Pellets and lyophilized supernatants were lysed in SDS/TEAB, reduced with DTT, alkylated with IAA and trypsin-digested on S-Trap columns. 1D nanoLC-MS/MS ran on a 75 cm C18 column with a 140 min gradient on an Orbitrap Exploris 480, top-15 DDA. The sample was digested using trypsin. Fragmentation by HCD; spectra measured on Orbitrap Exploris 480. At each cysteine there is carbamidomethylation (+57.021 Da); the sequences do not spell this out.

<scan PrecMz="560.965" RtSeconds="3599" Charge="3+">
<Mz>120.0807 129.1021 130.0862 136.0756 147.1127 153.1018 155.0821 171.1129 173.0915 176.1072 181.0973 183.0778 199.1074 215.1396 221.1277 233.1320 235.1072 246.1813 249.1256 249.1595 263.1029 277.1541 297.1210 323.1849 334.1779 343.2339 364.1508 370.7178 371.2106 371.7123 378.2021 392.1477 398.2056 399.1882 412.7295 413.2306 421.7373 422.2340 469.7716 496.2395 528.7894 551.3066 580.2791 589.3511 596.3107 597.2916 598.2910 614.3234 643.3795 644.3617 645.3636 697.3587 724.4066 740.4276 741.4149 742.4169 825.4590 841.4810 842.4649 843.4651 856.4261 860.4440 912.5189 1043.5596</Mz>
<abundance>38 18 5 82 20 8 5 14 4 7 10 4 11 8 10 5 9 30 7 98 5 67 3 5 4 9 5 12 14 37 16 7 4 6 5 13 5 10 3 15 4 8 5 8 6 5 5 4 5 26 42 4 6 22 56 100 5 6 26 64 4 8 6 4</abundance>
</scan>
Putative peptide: EANTGYKNTIDTLIK
Probability: 0.60
Observed mass: 1679.873 Da
Identified fragments:
129.10,y1-18
130.09,y1-17
136.08,imm. Y
147.11,y1
173.09,a2
183.08,b2-18
297.12,b3-18
589.35,y5
Apparently also in the isolation window: FTDFEMATPDGKPVK, charge 3, m/z 561.61; its peaks: y2 246.18, b2 249.13, y3 343.23, b3 364.15, y6 643.38, y7 740.43, y8 841.48, y9 912.52, y10 1043.56